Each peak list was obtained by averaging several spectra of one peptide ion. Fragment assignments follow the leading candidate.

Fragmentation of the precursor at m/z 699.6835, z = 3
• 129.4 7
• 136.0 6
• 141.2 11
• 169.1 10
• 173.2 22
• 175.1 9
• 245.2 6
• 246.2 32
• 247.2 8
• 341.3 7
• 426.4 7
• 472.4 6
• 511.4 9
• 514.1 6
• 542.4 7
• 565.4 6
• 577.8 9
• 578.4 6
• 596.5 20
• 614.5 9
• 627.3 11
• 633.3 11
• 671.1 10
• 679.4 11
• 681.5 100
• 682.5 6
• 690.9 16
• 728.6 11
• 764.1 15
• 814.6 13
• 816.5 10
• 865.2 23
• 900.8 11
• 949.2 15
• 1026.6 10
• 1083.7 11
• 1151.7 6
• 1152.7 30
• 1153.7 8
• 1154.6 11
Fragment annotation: a2 173.2, y1 175.1, y2 246.2, a4 341.3, b10^2 472.4, y9^2 514.1, y10^2 542.4, y5 565.4, y11^2 577.8, a7 614.5, y19^3 633.3, y13^2 671.1, y6 679.4, y14^2 728.6, y15^2 764.1, y16^2 814.6, y7 816.5, y17^2 865.2, y18^2 900.8, y19^2 949.2, y9 1026.6, y10 1083.7, y11 1154.6
Peptide: TVPATTADADAGPLHNAFTAR, probability 99%
Molecular formula: C90H141N27O31

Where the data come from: The specimen is from Zea mays. Frag. method: HCD. Low-resolution MS/MS; allow 0.5 m/z on fragment masses.